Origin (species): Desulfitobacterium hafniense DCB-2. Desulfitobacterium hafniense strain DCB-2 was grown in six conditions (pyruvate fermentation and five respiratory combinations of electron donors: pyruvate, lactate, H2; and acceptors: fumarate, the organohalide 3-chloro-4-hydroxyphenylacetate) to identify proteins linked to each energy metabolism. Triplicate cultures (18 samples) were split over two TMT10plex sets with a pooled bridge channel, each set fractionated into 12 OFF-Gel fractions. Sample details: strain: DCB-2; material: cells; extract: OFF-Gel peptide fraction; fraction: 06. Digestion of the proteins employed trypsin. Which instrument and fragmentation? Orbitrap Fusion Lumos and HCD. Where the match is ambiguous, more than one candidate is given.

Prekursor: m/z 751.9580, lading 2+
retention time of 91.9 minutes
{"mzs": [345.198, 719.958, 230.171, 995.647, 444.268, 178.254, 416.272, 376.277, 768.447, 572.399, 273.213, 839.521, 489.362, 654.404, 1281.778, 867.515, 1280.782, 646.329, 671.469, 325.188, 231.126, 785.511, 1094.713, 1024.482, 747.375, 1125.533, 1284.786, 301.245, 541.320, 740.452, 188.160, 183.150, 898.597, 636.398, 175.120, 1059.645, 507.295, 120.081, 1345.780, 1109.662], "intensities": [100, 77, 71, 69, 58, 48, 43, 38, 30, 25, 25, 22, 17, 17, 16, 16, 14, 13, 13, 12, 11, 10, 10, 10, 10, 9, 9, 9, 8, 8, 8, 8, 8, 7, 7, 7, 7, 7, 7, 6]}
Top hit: [TMT6plex]-DVPLNVM[Oxidation]IK[TMT6plex] - very strong
Modifications: a TMT 6/10/11-plex tag on the N-terminus, oxidation on M7 and a TMT 6/10/11-plex tag on K9 | Intensity explained: 75% | From protein: Transcriptional regulator, XRE family (Dhaf_0513, B8FUT4) | Precursor neutral mass: 1501.901 Da | Residues the ladder does not order: none
Annotation:
230.17,whole tag
325.19,internal PLN
345.20,b1
376.28,y1
416.27,a2
444.27,b2
489.36,y2
541.32,b3
572.40,y3-64
636.40,y3
654.40,b4
671.47,y4-64
719.96,prec-64^2
740.45,a5
768.45,b5
785.51,y5-64
839.52,a6
867.52,b6
898.60,y6-64
995.65,y7-64
1059.65,y7
1094.71,y8-64